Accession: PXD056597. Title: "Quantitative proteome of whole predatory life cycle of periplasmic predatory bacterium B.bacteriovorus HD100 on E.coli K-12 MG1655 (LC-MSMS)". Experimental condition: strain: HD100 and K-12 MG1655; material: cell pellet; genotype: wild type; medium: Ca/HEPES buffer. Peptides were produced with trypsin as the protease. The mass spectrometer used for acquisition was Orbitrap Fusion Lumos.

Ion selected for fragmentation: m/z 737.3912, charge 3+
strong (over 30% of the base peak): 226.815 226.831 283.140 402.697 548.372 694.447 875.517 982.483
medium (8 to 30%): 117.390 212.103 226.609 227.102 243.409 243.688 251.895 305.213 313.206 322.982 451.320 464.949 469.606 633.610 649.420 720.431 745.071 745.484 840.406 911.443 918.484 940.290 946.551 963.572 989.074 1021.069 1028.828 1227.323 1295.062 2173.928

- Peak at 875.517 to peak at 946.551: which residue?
  The gap equals 71.034 and corresponds to alanine (A), which has a residue mass of 71.037.

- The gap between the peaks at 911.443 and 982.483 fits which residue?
  The two peaks differ by 71.040; this matches alanine (A), residue mass 71.037.

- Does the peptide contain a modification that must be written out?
  Affirmative: a TMTpro tag on the N-terminus, oxidation on M3 and a TMTpro tag on K16.

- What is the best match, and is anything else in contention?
  * [+304.2071]-GEM[+15.9949]TTAAPNAAPETPK[+304.2071], very high, 99%

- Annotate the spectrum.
  m/z 283.140: internal-APN
m/z 305.213: intact tag
m/z 451.320: y1
m/z 548.372: y2
m/z 649.420: y3
m/z 840.406: b5
m/z 875.517: y5
m/z 911.443: b6
m/z 918.484: b7-64
m/z 946.551: y6
m/z 982.483: b7

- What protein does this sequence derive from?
  FecR protein domain-containing protein (Bd2642, Q6MJX4), residues 179 to 194.

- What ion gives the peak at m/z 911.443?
  The peak at m/z 911.443 comes from b6, that is, the first 6 residues (GEMTTA), charge 1+.